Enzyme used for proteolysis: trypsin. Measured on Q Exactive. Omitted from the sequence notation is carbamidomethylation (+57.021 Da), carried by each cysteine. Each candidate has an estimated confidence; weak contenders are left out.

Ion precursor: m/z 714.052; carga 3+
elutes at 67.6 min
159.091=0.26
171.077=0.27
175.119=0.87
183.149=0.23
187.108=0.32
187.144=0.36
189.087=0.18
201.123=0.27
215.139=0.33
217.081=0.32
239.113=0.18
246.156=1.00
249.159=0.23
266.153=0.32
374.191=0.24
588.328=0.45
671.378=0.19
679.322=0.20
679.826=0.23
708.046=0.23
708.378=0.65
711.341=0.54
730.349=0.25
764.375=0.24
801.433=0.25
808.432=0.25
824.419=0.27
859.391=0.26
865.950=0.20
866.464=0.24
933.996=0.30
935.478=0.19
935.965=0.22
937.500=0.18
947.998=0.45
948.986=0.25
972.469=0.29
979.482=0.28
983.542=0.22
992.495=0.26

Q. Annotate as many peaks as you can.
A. y2 = 246.16 | y1 = 175.12 | prec-NH3+++ = 708.38 | b7 = 711.34 | b17++ = 948.00 | int. LT-CO = 187.14 | int. LT = 215.14 | int. ES = 217.08 | y4++ = 266.15 | y8-NH3 = 972.47 | b8 = 824.42 | y7-NH3 = 859.39 | y6-NH3 = 730.35 | y14++ = 801.43 | y6++ = 374.19 | prec-H2O+++ = 708.05 | y15++ = 865.95 | y16-NH3++ = 935.48 | int. ES-CO = 189.09

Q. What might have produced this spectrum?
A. GPVREGDILTLLESEREAR (secure)